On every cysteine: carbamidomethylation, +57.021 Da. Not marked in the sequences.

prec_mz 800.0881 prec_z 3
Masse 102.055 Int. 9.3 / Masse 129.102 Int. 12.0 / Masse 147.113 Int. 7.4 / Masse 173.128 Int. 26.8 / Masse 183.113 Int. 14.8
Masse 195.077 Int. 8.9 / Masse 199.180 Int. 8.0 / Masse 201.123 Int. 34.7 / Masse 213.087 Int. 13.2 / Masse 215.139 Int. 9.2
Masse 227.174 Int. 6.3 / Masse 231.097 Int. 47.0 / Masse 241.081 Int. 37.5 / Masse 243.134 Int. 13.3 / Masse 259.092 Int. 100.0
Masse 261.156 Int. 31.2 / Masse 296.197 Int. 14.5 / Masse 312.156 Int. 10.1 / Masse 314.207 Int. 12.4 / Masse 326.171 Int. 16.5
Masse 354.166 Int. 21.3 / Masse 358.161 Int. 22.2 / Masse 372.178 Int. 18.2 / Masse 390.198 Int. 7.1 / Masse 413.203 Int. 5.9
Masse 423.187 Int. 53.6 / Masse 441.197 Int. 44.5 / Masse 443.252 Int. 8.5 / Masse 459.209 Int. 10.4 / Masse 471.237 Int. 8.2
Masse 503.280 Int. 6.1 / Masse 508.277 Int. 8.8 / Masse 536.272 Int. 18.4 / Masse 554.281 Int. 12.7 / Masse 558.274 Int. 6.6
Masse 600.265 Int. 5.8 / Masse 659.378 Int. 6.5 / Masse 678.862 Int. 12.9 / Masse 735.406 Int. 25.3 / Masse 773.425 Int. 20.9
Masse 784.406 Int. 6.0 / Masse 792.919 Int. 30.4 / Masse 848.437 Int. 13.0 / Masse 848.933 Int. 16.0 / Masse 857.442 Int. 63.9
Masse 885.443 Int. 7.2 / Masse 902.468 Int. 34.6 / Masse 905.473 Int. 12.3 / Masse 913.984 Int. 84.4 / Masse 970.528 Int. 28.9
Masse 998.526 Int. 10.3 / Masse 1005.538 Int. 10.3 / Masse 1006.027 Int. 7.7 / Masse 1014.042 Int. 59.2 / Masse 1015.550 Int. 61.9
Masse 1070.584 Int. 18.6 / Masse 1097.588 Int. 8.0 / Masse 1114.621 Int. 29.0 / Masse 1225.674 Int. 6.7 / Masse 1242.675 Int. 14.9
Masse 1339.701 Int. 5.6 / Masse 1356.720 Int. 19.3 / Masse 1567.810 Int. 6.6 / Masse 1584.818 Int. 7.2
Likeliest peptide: EEISLLEDLNQVIENRLENK (prob. 99%)
Mods: none | Molecular formula: C102H172N28O38 | Error: +1.6 ppm | Matched intensity: 87% | Cleavages seen: 18 of 19 | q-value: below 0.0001 | Source protein: Sarcalumenin (Srl, Q7TQ48) | Location: 309-328 | Neutral mass: 2397.242 Da | Order taken from the database: none
Annotated peaks: a1 (102.055), y1-H2O (129.102), y1 (147.113), internal-IS-CO (173.128), internal-IS-H2O (183.113), internal-LL-CO (199.180), internal-IS (201.123), internal-EI-CO (215.139), internal-LL (227.174), a2 (231.097), b2-H2O (241.081), internal-EI (243.134), b2 (259.092), y2 (261.156), internal-ISL-H2O (296.197), internal-ISL (314.207), b3-H2O (354.166), internal-LED (358.161), b3 (372.178), y3 (390.198), b4-H2O (441.197), internal-EISL (443.252), b4 (459.209), y4 (503.280), y8^2 (508.277), b5-H2O (554.281), y5 (659.378), y11^2 (678.862), y12^2 (735.406), y6 (773.425), y13-NH3^2 (784.406), y13^2 (792.919), y14-H2O^2 (848.437), y14-NH3^2 (848.933), y14^2 (857.442), y7-NH3 (885.443), y7 (902.468), y15-NH3^2 (905.473), y15^2 (913.984), y16^2 (970.528), y8-NH3 (998.526), y17^2 (1014.042), y8 (1015.550), y18^2 (1070.584), y9-NH3 (1097.588), y9 (1114.621), y10 (1242.675), y11-NH3 (1339.701), y11 (1356.720), y13-NH3 (1567.810), y13 (1584.818)

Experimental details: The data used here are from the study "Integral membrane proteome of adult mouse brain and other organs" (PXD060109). This sample is of Mus musculus origin. The sample: genotype: wild type; material: skeletal muscle; extract: integral membrane fraction (carbonate-extracted); time: adult. The proteins were cleaved with trypsin.